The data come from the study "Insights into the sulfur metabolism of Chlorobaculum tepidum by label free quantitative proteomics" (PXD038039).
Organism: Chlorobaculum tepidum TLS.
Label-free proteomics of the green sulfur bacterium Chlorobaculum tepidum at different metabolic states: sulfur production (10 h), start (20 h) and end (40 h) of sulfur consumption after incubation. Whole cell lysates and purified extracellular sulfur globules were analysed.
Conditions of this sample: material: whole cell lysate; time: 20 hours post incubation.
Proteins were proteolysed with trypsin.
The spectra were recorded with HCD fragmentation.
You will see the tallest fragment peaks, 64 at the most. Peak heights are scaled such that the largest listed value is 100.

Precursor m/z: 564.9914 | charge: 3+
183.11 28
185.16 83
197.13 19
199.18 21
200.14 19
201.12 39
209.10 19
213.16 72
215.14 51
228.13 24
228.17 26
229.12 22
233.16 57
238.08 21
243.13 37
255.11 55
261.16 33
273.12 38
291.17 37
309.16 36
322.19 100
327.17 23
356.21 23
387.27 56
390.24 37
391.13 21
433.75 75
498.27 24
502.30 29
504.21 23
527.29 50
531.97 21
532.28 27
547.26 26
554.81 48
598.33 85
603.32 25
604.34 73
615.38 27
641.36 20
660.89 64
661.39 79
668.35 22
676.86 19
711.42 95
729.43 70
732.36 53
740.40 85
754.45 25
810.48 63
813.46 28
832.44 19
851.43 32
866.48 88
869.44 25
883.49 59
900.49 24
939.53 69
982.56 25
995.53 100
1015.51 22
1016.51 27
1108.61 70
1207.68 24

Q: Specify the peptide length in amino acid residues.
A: Length: 16 residues.

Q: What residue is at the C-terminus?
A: Lysine, symbol K.

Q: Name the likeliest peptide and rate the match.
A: VKLENGLEVLAHVSGK, probability 0.99

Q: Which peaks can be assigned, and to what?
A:
322.19	internal LAH
711.42	y7
598.33	y6
939.53	y9
810.48	y8
883.49	b8
527.29	y5
390.24	y4
291.17	y3
228.17	b2
982.56	b9
754.45	b7
356.21	y7++
668.35	y13-NH3++
531.97	y15+++
641.36	b6
676.86	y13++
Likely co-fragmented peptide: M[+15.9949]DQLIQLVEATQQR/3 at m/z 563.63, with b4 504.21, y4 532.28, y5 603.32, y6 732.36